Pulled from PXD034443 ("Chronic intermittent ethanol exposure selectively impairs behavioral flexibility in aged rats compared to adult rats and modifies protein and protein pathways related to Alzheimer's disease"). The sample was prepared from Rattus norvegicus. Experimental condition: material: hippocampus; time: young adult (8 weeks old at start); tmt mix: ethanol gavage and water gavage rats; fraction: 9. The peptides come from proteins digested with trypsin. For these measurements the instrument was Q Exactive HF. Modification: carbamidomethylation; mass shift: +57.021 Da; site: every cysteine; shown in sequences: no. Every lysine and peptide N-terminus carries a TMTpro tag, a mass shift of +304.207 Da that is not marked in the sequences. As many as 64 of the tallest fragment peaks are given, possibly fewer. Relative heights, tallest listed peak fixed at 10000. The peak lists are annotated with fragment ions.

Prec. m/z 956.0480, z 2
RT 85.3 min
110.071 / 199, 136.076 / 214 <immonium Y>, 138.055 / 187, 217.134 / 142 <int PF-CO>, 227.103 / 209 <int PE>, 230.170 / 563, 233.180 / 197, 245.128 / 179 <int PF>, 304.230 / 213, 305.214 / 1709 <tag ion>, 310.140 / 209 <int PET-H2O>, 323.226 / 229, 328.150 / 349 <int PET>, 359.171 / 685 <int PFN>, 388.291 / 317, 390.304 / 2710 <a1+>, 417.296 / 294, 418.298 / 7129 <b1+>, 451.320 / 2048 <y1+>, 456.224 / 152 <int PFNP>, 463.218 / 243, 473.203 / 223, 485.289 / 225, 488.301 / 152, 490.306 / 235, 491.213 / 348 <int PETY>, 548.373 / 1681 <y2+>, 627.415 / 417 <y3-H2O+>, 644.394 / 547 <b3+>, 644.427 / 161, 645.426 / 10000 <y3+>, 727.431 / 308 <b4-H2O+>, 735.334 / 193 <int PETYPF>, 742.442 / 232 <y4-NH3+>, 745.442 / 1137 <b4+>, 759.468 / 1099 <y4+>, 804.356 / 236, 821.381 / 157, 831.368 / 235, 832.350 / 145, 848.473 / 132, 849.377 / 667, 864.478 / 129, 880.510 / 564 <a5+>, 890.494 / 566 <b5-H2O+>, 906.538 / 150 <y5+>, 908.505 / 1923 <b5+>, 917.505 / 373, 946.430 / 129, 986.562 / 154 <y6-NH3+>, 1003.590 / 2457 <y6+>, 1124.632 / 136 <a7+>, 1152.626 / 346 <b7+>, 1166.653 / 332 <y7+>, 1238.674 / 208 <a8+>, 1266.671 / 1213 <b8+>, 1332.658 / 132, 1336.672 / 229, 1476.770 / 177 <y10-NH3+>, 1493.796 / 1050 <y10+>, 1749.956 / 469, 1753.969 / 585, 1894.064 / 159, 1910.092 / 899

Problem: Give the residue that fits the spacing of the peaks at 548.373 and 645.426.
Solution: The spacing comes out at 97.053. That corresponds to proline (P), residue mass 97.053.

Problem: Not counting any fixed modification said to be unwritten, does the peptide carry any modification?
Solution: No.

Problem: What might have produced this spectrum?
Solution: IPETYPFNPPK
Confidence: 0.99

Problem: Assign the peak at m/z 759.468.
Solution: mz=759.468; ion=y4+; description=the last 4 residues (NPPK), charge 1+

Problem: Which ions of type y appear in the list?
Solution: y1, y2, y3, y4, y5, y6, y7 and y10.